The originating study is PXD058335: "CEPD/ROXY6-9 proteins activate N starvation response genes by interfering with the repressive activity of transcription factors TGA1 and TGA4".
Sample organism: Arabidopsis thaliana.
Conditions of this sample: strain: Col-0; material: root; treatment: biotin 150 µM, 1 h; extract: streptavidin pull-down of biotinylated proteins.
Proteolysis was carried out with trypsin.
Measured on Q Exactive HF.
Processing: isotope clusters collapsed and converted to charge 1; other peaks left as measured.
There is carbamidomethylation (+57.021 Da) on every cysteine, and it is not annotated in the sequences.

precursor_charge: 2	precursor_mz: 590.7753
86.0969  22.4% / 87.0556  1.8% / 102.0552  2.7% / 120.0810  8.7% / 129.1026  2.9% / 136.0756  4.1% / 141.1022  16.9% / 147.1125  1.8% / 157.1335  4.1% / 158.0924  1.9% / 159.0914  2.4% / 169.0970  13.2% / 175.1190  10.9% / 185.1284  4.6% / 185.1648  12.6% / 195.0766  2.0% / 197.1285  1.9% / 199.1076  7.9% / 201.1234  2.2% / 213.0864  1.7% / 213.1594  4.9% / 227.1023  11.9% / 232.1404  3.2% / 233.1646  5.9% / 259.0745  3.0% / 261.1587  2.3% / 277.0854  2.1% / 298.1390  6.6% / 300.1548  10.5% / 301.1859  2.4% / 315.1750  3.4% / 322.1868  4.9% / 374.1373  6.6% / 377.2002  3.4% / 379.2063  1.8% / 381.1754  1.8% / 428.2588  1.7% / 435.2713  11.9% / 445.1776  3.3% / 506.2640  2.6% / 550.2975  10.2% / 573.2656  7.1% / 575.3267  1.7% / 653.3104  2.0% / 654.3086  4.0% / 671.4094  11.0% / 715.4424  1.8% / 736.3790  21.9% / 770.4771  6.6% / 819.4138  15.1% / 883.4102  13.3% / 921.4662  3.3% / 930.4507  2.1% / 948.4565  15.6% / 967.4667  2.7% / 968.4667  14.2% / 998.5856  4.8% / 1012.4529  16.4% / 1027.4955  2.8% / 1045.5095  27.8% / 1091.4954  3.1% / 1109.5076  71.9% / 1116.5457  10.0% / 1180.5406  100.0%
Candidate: APEM[+15.9949]WDLFR
Estimated confidence: 99%
Molecular formula: C54H77N13O15S; Monoisotopic mass: 1179.5383 Da; Bonds covered: 8 of 8; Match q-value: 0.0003; Measured neutral mass: 1179.536 Da
Peak assignments:
precursor	1180.5406
y8	1109.5076
y8-CH4SO	1045.5095
imm. L/I	86.0969
y5	736.3790
a2	141.1022
y7	1012.4529
y7-CH4SO	948.4565
y6-CH4SO	819.4138
y6	883.4102
b2	169.0970
int. PE	227.1023
y3	435.2713
y1	175.1190
y4	550.2975
imm. F	120.0810
int. PE-CO	199.1076
b3	298.1390
int. PEM[+15.9949]	374.1373
int. LF-CO	233.1646
y2	322.1868
b4	445.1776
y8-H2O	1091.4954
int. EM[+15.9949]-H2O	259.0745
imm. E	102.0552
imm. W	159.0914
int. LF	261.1587
int. EM[+15.9949]	277.0854
y1-NH3	158.0924
b4-CH4SO	381.1754